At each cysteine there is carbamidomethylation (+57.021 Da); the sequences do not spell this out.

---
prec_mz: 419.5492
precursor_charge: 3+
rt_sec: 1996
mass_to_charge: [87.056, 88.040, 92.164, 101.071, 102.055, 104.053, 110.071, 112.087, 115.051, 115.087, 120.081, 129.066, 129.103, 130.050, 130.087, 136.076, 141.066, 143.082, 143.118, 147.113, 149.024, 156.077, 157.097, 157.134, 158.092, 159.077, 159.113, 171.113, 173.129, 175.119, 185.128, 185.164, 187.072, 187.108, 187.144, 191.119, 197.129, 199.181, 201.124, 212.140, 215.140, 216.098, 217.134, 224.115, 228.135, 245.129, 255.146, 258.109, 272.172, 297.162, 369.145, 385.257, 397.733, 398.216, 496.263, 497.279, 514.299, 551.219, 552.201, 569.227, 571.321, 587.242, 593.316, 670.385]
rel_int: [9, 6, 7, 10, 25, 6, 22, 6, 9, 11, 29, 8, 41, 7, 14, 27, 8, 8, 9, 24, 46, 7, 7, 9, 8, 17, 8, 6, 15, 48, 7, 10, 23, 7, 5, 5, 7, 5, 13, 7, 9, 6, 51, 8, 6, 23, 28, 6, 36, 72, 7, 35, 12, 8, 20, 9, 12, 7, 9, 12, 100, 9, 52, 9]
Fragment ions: 175.119 [y1 +R], 272.172 [y2 +P], 385.257 [y3 +L], 514.299 [y4 +E], 571.321 [y5 +G], 670.385 [y6 +V], 115.051 [b2 +GG], 587.242 [b7], 158.092 [y1-NH3], 255.146 [y2-NH3], 569.227 [b7-H2O], 87.056 [a2], 228.135 [int(AVG)], 258.109 [int(GEA)], 101.071 [Q immonium], 102.055 [E immonium], 112.087 [R-NH3 immonium]
Leading candidate: GGSQGEAVGELPR - 99%
Modifications: none; Error: +8.0 ppm; Protein: 2',3'-cyclic-nucleotide 3'-phosphodiesterase (Cnp, P16330); Position in protein: 356-368; Taxon: Mus musculus; Measured neutral mass: 1255.626 Da

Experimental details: Sample origin: Mus musculus. Sample details: material: brain tryptic digest; dose: 100 ng peptide injected. The digest was prepared with trypsin. Acquired on Q Exactive with HCD.